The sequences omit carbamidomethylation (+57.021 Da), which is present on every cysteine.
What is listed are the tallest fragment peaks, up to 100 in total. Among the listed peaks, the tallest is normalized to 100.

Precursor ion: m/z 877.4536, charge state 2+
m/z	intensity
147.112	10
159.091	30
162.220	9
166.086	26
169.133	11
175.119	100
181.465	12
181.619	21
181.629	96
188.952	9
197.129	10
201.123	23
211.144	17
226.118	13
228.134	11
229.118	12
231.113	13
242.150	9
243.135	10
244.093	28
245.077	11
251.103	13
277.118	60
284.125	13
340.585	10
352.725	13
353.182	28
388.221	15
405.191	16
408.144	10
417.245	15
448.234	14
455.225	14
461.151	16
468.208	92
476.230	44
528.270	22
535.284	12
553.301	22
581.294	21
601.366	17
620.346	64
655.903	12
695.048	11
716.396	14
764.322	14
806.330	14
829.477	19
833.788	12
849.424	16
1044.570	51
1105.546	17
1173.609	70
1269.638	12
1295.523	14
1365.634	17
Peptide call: [Gln->pyro-Glu]-QLQDIESQLDALELR [0.99]
Modifications: cyclisation to pyroglutamate on the N-terminus; Theoretical neutral mass: 1752.8894 Da; Precursor mass error: +1.9 ppm; Explained intensity: 35%; Backbone bonds with an ion: 9 of 14
Labelled peaks:
175.119 → y1
468.208 → b4
1173.609 → y10
1044.570 → y9
353.182 → b3
553.301 → a5
581.294 → b5
829.477 → y7
601.366 → y5
417.245 → y3
716.396 → y6
197.129 → a2

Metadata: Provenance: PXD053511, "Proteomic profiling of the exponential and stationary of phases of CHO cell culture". Sampled organism(s): Cricetulus griseus. Sample details: strain: CHO-K1GS (non-antibody producing); material: cell pellet; medium: CD FortiCHO with 4 mM L-glutamine; treatment: cycloheximide before harvest; dose: 100 µg/ml for 5 min; time: 96 h (exponential phase). Proteolytic enzyme: trypsin. Instrument used: Orbitrap Eclipse. Fragmentation used: HCD.